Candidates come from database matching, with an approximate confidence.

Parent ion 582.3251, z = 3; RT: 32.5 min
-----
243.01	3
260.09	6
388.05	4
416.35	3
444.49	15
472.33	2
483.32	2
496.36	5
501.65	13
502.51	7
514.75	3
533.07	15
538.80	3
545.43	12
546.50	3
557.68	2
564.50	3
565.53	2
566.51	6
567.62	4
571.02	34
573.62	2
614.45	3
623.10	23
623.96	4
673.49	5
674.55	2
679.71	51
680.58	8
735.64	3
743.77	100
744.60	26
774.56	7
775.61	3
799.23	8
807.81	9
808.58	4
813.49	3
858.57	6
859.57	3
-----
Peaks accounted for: y3 416.35, y4 545.43, y5 673.49, y6 774.56, y7^2 444.49, y9^2 566.51, y10^2 623.10, y11^2 679.71, y12^2 743.77, y13^2 807.81, b2 260.09, b5 614.45, b7 858.57, b4-H2O 483.32, y8^2 or b4 501.65, y4+i 546.50, y5+i 674.55, y6+i 775.61, b7+i 859.57
Ranking:
1. MQKLIEDITKEQLR (0.99)
Chemical formula: C75H133N21O24S; Precursor error: -1.1 ppm; Bond coverage: 10 of 13; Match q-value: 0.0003

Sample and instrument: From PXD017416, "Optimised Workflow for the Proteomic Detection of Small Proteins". Biological source: Bacillus subtilis subsp. subtilis str. 168. Proteins were digested with trypsin. The method of fragmentation was CID. Fragment tolerance: 0.5 m/z.